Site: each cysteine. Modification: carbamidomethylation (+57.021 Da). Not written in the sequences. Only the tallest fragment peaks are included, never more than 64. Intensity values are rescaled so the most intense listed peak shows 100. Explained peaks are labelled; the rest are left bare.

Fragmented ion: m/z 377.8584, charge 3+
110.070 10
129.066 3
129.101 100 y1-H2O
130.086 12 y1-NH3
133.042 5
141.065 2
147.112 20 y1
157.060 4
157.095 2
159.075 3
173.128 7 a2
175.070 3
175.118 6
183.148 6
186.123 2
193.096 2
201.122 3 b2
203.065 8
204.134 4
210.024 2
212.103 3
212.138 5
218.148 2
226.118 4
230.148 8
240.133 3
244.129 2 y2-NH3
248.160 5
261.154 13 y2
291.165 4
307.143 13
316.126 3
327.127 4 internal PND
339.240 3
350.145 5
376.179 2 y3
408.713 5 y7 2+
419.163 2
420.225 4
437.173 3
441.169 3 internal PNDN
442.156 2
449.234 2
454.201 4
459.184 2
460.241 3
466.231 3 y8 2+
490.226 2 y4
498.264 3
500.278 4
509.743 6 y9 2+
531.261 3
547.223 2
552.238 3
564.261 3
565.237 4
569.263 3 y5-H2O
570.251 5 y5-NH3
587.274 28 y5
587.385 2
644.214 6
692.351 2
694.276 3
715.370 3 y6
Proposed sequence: LSDTKPNDNK
Match probability: 99%
Modifications: none; Theoretical neutral mass: 1130.5568 Da; Precursor mass error: -3.0 ppm; Share of listed intensity explained: 55%; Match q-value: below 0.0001; Observed mass: 1130.553 Da; Order taken from the database: none

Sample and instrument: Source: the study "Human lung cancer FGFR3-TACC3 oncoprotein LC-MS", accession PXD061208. The sample was obtained from Homo sapiens. RIPA lysis, anti-FLAG M2 bead immunoprecipitation, FASP trypsin digestion; nanoLC (C18, 60 min gradient) on Orbitrap Exploris 480 with FAIMS (-40/-60 V), DDA HCD, label-free. Conditions of this sample: strain: A549; material: cell lysate immunoprecipitate; extract: anti-FLAG immunoprecipitation. Proteins were cut into peptides with trypsin. The fragmentation method was HCD, and the measurements were made on Orbitrap Exploris 480.